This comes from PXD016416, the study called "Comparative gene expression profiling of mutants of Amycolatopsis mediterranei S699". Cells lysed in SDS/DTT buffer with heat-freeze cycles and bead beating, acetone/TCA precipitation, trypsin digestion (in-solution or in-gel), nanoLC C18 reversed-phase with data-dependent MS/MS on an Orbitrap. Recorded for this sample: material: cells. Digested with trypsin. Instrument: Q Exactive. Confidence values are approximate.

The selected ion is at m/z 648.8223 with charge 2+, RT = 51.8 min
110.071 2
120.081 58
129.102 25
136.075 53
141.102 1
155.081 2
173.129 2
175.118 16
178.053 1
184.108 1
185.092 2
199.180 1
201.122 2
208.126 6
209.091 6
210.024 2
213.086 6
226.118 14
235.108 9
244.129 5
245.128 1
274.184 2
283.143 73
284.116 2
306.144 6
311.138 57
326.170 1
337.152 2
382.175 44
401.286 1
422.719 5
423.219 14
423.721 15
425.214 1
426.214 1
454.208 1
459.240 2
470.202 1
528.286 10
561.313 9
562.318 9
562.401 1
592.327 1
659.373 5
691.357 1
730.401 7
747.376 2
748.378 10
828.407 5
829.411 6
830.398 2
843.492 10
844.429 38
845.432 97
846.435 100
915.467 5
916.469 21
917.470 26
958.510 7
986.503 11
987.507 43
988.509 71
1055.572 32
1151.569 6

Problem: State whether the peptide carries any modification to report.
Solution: The answer is no.

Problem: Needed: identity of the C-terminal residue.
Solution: Arginine, R.

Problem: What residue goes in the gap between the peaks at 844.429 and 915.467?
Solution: The interval measures 71.038 and matches alanine (A), residue mass 71.037.

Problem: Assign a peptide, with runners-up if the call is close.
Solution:
* FYAAPGEWTVR (very high)

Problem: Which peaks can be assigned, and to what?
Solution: y1 = 175.12, y2 = 274.18, y4 = 561.31, y6 = 747.38, y7 = 844.43, y7 2+ = 422.72, y8 = 915.47, y9 = 986.50, b2 = 311.14, b3 = 382.18, a2 = 283.14, internal APG = 226.12, internal YAA = 306.14, internal PGEW = 470.20, immonium F = 120.08, immonium Y = 136.08

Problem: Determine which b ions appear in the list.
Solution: b2 and b3.

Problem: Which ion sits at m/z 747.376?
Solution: m/z 747.376 is assigned as y6, that is, the last 6 residues (GEWTVR), charge 1+.

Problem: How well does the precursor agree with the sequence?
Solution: m/z calculated: 648.8222. Resulting error: +0.1 ppm.

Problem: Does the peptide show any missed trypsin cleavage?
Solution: The peptide contains none.